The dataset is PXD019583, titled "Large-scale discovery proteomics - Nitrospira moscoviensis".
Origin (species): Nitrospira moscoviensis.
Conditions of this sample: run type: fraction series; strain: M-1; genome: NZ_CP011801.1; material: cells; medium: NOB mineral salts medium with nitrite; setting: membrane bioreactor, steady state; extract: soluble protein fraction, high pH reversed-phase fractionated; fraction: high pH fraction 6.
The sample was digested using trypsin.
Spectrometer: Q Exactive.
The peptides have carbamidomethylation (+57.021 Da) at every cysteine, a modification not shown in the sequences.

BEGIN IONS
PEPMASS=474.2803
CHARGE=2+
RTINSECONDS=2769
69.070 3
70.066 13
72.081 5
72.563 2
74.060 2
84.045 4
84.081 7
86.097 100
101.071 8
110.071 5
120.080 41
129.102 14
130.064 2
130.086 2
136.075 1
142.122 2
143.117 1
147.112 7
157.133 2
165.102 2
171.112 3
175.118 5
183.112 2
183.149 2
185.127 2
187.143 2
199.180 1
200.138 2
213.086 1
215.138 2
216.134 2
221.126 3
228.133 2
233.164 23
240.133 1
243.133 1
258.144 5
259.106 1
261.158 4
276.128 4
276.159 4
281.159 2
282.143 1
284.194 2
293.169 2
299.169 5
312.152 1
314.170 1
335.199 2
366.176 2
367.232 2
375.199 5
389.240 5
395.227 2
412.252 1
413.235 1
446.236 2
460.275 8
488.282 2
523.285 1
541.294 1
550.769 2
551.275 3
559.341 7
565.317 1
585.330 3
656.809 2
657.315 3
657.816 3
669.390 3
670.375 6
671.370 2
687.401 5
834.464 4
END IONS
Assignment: IFQVALEK - 0.99
Formula: C45H74N10O12
Mass error: -2.9 ppm
Share of listed intensity explained: 76%
Cleavages seen: 6 of 7
Taxon: Nitrospira moscoviensis
Order taken from the database: L6-E7
Fragment annotation: [(72.08, "immonium V"), (84.05, "immonium E-H2O"), (84.08, "immonium K-NH3"), (86.10, "immonium L/I"), (101.07, "immonium Q"), (120.08, "immonium F"), (129.10, "y1-H2O"), (130.09, "y1-NH3"), (143.12, "int(VA-CO)"), (147.11, "y1"), (157.13, "int(AL-CO)"), (171.11, "int(VA)"), (185.13, "int(AL)"), (200.14, "int(QV-CO)"), (215.14, "int(LE-CO)"), (228.13, "int(QV)"), (233.16, "a2"), (243.13, "int(LE)"), (258.14, "y2-H2O"), (261.16, "b2"), (284.19, "int(VAL)"), (299.17, "int(QVA)"), (314.17, "int(ALE)"), (335.20, "y6-H2O++"), (375.20, "int(FQV)"), (389.24, "y3"), (412.25, "int(QVAL)"), (413.24, "int(VALE)"), (446.24, "int(FQVA)"), (460.28, "y4"), (488.28, "b4"), (559.34, "y5"), (669.39, "y6-H2O"), (670.38, "y6-NH3"), (687.40, "y6"), (834.46, "y7")]